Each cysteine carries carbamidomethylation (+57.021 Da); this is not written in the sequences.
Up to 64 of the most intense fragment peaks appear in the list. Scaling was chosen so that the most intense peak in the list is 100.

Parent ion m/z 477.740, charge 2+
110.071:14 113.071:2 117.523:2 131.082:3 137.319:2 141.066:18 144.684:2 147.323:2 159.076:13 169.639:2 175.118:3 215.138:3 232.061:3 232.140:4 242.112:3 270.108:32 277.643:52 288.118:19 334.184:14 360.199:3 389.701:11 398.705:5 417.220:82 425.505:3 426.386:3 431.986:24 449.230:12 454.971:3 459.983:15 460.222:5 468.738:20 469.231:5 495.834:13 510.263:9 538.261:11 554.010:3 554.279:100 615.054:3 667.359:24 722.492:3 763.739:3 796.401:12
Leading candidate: GTEIHGQGR [secure, 99%]
Modifications: none
Molecular formula: C38H63N15O14
Calculated mass: 953.4679 Da
Neutral mass: 953.465 Da
Order not fixed by the main ion series: none
Peaks accounted for: imm(H) (110.071) | a2 (131.082) | b2-H2O (141.066) | b2 (159.076) | y1 (175.118) | y2 (232.140) | b3-H2O (270.108) | y5++ (277.643) | b3 (288.118) | y6++ (334.184) | y3 (360.199) | y7-H2O++ (389.701) | y7++ (398.705) | y4 (417.220) | y8++ (449.230) | prec-H2O++ (468.738) | prec-NH3++ (469.231) | a5 (510.263) | b5 (538.261) | y5 (554.279) | y6 (667.359) | y7 (796.401)

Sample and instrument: The sample material stems from Homo sapiens. Protein cleavage by trypsin. Fragmentation was carried out by HCD.